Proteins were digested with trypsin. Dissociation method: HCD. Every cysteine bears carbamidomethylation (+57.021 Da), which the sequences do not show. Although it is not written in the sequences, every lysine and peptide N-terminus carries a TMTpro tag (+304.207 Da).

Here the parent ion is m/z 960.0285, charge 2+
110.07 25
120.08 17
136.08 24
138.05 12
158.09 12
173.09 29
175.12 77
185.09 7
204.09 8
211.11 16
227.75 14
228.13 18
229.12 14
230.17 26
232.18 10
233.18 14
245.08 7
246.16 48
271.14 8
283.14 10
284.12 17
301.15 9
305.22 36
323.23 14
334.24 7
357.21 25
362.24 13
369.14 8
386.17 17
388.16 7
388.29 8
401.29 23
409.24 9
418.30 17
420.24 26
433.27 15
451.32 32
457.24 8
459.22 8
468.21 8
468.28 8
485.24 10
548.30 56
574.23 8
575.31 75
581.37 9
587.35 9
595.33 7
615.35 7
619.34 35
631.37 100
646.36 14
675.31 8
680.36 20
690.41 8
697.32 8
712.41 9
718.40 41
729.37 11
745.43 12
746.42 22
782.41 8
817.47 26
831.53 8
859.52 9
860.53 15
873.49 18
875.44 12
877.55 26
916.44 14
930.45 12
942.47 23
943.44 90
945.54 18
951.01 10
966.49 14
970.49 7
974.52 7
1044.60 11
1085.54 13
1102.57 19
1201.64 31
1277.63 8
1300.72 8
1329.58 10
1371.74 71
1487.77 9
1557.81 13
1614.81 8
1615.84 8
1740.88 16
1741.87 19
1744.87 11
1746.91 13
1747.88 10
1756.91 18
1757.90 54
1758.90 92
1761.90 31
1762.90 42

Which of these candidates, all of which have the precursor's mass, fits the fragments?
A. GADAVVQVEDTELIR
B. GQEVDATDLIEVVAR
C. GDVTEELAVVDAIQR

A - GADAVVQVEDTELIR.

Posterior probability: 99%
Annotation: {"158.09": "y1-17", "175.12": "y1", "305.22": "cleaved tag", "334.24": "a1", "362.24": "b1", "401.29": "y3", "433.27": "b2", "548.30": "b3", "619.34": "b4", "631.37": "y5", "690.41": "a5", "718.40": "b5", "729.37": "y6-17", "746.42": "y6", "817.47": "b6", "875.44": "y7", "945.54": "b7", "951.01": "p-18(2+)", "974.52": "y8", "1044.60": "b8", "1085.54": "y9-17", "1102.57": "y9", "1201.64": "y10", "1300.72": "y11", "1371.74": "y12", "1557.81": "y14", "1614.81": "b13-17"}